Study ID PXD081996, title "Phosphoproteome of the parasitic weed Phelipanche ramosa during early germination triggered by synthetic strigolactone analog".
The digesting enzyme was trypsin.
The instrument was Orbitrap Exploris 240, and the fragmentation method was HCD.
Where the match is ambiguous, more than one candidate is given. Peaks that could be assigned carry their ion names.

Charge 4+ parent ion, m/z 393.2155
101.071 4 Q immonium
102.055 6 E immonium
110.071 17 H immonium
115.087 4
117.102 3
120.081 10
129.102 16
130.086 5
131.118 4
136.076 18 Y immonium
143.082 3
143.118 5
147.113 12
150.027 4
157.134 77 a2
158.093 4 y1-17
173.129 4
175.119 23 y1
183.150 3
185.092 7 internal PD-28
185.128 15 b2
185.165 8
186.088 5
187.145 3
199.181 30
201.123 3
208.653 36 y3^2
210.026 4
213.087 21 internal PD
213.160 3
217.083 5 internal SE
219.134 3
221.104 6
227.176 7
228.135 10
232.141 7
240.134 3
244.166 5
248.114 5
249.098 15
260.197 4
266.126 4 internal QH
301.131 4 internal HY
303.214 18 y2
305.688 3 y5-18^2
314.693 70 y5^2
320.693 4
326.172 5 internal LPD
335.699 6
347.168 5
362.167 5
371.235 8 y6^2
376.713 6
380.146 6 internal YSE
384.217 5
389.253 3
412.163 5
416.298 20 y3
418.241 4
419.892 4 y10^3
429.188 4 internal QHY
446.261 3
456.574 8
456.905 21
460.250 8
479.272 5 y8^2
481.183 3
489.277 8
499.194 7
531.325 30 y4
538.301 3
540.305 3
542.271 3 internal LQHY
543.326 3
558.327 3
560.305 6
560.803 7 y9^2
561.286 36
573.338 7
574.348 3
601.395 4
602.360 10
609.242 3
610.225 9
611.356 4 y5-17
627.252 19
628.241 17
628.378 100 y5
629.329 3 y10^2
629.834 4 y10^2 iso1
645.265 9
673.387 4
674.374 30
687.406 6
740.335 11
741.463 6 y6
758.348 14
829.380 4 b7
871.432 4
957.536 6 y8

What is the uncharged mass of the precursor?
Applying (m/z − 1.00728) × 4 yields 1568.833 Da.

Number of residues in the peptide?
Length: 13 residues.

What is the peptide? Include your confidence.
ALQHYSELPDIKR
Reliability: 0.99

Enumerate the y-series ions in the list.
y1, y2, y3, y4, y5, y6, y8, y9 and y10.

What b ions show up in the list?
b2 and b7.

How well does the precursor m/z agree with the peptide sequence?
By calculation the m/z is 393.2150, which means an error of +1.1 ppm.

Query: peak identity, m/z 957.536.
The peak at m/z 957.536 comes from y8, that is, the last 8 residues (SELPDIKR), charge 1+.